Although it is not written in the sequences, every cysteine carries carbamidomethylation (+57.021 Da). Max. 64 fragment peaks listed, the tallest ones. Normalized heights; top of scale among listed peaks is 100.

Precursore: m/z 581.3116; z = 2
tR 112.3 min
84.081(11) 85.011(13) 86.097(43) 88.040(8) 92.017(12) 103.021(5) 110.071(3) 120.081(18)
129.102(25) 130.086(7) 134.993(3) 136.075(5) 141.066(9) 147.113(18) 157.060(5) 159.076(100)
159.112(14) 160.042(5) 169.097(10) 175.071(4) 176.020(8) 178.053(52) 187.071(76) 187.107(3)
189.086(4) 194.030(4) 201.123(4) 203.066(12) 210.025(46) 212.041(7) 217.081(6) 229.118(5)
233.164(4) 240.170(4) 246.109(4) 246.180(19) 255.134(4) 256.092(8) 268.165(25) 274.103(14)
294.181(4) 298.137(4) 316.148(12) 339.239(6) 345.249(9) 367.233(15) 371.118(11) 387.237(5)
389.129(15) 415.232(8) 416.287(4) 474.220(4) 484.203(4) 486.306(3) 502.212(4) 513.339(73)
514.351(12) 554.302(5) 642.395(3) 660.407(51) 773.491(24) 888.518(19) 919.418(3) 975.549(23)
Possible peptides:
* DASDLFPAVVK: 99%
Modifications: none; Molecular formula: C53H84N12O17; Calculated monoisotopic mass: 1160.6077 Da; Precursor error: +0.8 ppm; Measured neutral mass: 1160.609 Da; Order not shown by the fragments: D1-A2
Peak labels:
| m/z | ion |
|---|---|
| 84.081 | imm K-NH3 |
| 86.097 | imm L/I |
| 88.040 | a1 |
| 120.081 | imm F |
| 129.102 | y1-H2O |
| 130.086 | y1-NH3 |
| 147.113 | y1 |
| 159.076 | a2 |
| 169.097 | int. PA |
| 175.071 | int. SD-CO |
| 187.071 | b2 |
| 201.123 | int. DL-CO |
| 203.066 | int. SD |
| 229.118 | int. DL |
| 246.109 | a3 |
| 246.180 | y2 |
| 256.092 | b3-H2O |
| 268.165 | int. PAV |
| 274.103 | b3 |
| 298.137 | int. SDL-H2O |
| 316.148 | int. SDL |
| 345.249 | y3 |
| 367.233 | int. PAVV |
| 371.118 | b4-H2O |
| 389.129 | b4 |
| 415.232 | int. FPAV |
| 416.287 | y4 |
| 474.220 | a5 |
| 484.203 | b5-H2O |
| 502.212 | b5 |
| 513.339 | y5 |
| 660.407 | y6 |
| 773.491 | y7 |
| 888.518 | y8 |
| 975.549 | y9 |

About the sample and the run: Sample species: Drosophila melanogaster. Proteolysis was carried out with trypsin. The experiment used Q Exactive as its mass spectrometer.